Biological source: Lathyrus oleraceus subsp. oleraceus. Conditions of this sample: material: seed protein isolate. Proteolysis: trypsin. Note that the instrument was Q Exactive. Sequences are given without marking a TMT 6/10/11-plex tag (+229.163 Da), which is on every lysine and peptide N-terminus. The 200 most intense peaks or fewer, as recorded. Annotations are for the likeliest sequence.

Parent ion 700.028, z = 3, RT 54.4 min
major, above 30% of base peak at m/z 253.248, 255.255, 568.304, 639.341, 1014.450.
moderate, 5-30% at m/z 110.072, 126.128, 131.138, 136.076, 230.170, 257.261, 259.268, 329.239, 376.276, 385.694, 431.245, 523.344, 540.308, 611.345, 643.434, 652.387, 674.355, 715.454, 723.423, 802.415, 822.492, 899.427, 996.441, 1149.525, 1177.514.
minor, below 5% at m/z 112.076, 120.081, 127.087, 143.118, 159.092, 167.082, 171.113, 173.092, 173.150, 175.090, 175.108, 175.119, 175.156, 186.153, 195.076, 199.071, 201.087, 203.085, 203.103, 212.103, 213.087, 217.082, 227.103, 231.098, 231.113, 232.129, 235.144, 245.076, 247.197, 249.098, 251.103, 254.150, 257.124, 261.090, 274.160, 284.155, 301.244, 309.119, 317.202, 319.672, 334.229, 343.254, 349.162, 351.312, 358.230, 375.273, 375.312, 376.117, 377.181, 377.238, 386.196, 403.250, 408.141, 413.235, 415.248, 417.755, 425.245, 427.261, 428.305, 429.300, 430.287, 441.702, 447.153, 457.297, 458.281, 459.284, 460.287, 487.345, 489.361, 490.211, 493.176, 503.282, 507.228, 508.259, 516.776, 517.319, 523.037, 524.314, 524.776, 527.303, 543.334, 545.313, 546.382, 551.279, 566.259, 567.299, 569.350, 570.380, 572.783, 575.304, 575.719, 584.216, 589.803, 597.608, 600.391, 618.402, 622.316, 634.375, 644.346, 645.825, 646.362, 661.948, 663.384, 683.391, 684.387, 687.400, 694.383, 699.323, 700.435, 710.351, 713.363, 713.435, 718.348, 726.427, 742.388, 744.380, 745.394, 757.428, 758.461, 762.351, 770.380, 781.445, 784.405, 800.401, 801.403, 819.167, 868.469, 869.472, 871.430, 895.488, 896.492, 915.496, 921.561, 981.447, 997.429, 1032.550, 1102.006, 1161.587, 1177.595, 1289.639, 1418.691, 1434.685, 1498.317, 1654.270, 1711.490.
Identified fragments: imm. H at 110.072; imm. F at 120.081; reporter at 126.128; reporter at 131.138; imm. Y at 136.076; int VA-CO at 143.118; int VA at 171.113; int AE-CO at 173.092; int AM-CO at 175.090; int AE at 201.087; int AM at 203.085; int ED-CO at 217.082; intact tag at 230.170; int ED at 245.076; int ME at 261.090; b1 at 317.202; int MED at 376.117; y1 at 376.276; b5-NH3^2+ at 377.181; b5^2+ at 385.694; b5^2+ isotope at 386.196; a2 at 403.250; int EDY at 408.141; b2-H2O at 413.235; b2 at 431.245; b6-NH3^2+ at 441.702; int AMED at 447.153; y2 at 523.344; a3 at 540.308; b3-NH3 at 551.279; b3 at 568.304; a4 at 611.345; b4-NH3 at 622.316; y3-H2O at 634.375; b4 at 639.341; y3 at 652.387; y4 at 723.423; a5 at 742.388; b5 at 770.380; y5 at 822.492; a6 at 871.430; b6 at 899.427; y6 at 921.561; b7-H2O at 996.441; b7-NH3 at 997.429; b7 at 1014.450; a8 at 1149.525; b8 at 1177.514
Call: SNHAMEDYVVAEFK
Reliability: 99%
Next best: none
Monoisotopic mass: 2097.0607 Da
Matched intensity: 68%
Protein match: protein-serine/threonine phosphatase (KIW84_044255, A0A9D4XI04)
Species: Pisum sativum